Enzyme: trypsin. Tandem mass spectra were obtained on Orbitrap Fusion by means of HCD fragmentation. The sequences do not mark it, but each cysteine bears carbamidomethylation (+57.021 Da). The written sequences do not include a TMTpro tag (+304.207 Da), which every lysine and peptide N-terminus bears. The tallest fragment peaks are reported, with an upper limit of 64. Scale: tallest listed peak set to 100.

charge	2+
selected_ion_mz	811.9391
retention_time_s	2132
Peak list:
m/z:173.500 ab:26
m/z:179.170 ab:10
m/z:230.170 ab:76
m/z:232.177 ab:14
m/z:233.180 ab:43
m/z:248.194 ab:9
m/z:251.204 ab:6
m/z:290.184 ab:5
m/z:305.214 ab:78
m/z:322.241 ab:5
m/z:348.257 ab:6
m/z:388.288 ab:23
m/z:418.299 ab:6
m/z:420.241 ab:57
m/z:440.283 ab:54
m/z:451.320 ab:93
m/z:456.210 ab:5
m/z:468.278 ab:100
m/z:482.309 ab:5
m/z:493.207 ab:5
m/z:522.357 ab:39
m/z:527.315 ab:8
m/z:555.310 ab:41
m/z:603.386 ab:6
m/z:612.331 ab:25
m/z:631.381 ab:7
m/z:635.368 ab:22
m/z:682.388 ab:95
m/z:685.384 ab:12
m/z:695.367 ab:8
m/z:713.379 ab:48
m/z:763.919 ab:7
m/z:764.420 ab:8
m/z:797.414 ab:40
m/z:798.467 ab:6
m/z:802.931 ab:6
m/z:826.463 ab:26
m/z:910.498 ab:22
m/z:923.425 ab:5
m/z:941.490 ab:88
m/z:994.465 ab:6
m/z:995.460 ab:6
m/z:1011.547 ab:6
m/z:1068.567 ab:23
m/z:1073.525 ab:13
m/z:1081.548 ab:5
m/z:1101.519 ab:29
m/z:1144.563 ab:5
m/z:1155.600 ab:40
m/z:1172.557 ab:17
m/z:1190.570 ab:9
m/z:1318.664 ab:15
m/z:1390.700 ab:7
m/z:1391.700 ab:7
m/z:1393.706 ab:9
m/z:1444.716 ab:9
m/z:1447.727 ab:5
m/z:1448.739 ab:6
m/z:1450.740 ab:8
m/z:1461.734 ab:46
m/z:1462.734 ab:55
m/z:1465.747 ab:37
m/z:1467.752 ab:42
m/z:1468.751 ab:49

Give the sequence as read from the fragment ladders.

Charge 2+ and m/z 811.9391 put the neutral mass of the precursor at 1621.864 Da.

y ladder, starting at 19.018 for water plus a proton, read from the C-terminus:
y1 451.320: +432.302 = K(+304.21)
y2 522.357: +71.037 = A
y3 682.388: +160.031 = C(+57.02)
y4 797.414: +115.026 = D
y5 910.498: +113.084 = L/I
y6 1011.547: +101.049 = T
y7 1068.567: +57.020 = G
y8 1155.600: +87.033 = S
Subtracting the last y ion from MH+: 467.27 = Y with the terminal +304.21

b ions: N-terminus first, starting mass one proton (1.007):
b1 468.278: +467.271 = Y with the terminal +304.21
b2 555.310: +87.032 = S
b3 612.331: +57.021 = G
b4 713.379: +101.048 = T
b5 826.463: +113.084 = L/I
b6 941.490: +115.027 = D
b7 1101.519: +160.029 = C(+57.02)
b8 1172.557: +71.038 = A
Mass difference, last b ion to MH+ minus H2O: 432.30 = K(+304.21)

The matching sequence is YSGTLDCAK, which has a calculated mass of 1621.863 Da. The ladders do not distinguish L from I.

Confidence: confident, 99%
Peak labels: 305.214 whole tag, 440.283 a1, 451.320 y1, 468.278 b1, 522.357 y2, 527.315 a2, 555.310 b2, 612.331 b3, 682.388 y3, 685.384 a4, 695.367 b4-H2O, 713.379 b4, 797.414 y4, 798.467 a5, 802.931 parent-H2O++, 826.463 b5, 910.498 y5, 941.490 b6, 1011.547 y6, 1068.567 y7, 1073.525 a7, 1101.519 b7, 1144.563 a8, 1155.600 y8, 1172.557 b8